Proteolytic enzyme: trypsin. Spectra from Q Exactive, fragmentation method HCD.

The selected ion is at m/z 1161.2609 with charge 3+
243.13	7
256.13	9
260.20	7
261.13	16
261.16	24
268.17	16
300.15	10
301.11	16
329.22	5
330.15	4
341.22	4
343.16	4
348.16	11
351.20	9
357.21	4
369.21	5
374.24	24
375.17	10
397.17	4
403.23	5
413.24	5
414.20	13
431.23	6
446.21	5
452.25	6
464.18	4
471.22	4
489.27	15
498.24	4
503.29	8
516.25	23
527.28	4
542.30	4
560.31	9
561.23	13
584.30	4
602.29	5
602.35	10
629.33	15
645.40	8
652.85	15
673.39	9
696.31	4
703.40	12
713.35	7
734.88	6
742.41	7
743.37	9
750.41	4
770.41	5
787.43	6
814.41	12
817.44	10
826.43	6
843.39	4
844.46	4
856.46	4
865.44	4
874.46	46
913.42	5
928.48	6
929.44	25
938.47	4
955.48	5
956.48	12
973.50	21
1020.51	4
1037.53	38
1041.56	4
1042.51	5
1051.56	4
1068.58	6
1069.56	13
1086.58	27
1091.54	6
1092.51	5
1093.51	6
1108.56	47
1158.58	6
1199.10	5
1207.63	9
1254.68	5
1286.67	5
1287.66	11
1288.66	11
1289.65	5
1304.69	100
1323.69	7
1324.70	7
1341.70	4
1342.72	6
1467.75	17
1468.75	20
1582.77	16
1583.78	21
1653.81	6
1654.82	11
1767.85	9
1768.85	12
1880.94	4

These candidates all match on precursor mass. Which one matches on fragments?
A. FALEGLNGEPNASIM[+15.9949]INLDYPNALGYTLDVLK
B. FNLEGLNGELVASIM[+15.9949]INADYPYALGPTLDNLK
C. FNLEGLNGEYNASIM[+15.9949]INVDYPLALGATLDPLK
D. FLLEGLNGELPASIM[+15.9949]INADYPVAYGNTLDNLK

D.

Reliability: firm
Explained peaks: 1304.69 y12, 1108.56 y10, 874.46 y8, 1037.53 y9, 1086.58 b10, 374.24 b3, 261.16 b2, 516.25 internal PASIM[+15.9949], 973.50 b9, 1583.78 y14 isotope, 1468.75 y13 isotope, 1467.75 y13, 261.13 internal IM[+15.9949], 1582.77 y14, 268.17 internal PVA, 301.11 internal NGE, 652.85 y12 2+, 629.33 internal PASIM[+15.9949]I, 489.27 y4, 414.20 internal EGLN, 1069.56 b10-NH3, 703.40 y6, 1768.85 y16 isotope, 956.48 b9-NH3, 1288.66 y12-NH3 isotope, 1654.82 y15 isotope, 348.16 internal SIM[+15.9949], 1287.66 y12-NH3, 817.44 y7, 602.35 y5, 300.15 internal LEG, 375.17 internal M[+15.9949]IN, 256.13 internal PAS, 1767.85 y16, 560.31 b5, 1207.63 y11, 673.39 b6, 645.40 a6, 503.29 b4, 1324.70 b13-H2O isotope, 243.13 internal LE, 1323.69 b13-H2O, 260.20 y2, 787.43 b7, 431.23 internal YPVA, 1342.72 b13 isotope, 1653.81 y15, 1091.54 y10-NH3, 1068.58 b10-H2O, 446.21 internal M[+15.9949]INA, 602.29 internal PVAYGN, 770.41 b7-NH3, 955.48 b9-H2O, 1254.68 b12, 1286.67 y12-H2O, 369.21 internal LPAS, 413.24 internal LLEG, 542.30 b5-H2O, 1341.70 b13, 330.15 internal SIM[+15.9949]-H2O, 464.18 internal NADY, 1880.94 y17, 844.46 b8, 357.21 y3-NH3, 1020.51 y9-NH3, 343.16 internal LDN, 856.46 y8-H2O